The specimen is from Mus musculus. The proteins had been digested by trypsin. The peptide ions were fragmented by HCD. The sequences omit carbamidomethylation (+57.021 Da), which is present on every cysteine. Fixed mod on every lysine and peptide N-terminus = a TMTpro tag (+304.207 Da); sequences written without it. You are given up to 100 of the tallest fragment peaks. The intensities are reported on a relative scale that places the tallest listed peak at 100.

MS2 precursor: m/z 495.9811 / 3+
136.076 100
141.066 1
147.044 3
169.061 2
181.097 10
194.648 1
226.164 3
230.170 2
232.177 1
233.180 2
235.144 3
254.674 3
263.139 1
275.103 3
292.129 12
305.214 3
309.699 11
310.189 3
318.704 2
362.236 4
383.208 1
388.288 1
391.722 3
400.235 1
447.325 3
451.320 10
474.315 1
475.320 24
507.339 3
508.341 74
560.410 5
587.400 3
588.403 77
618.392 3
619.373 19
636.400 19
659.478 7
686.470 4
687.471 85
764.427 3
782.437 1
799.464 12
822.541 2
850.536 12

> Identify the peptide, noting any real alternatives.
#1 GLLVYQGK (0.99)

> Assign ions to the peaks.
- 136.076: immonium Y
- 226.164: y1^2
- 235.144: int(VY-CO)
- 254.674: y2^2
- 263.139: int(VY)
- 292.129: int(YQ)
- 305.214: tag ion
- 310.189: y3-NH3^2
- 318.704: y3^2
- 362.236: b1
- 391.722: y4-NH3^2
- 400.235: y4^2
- 447.325: a2
- 451.320: y1
- 475.320: b2
- 508.341: y2
- 560.410: a3
- 588.403: b3
- 618.392: y3-H2O
- 619.373: y3-NH3
- 636.400: y3
- 659.478: a4
- 687.471: b4
- 782.437: y4-NH3
- 799.464: y4
- 822.541: a5
- 850.536: b5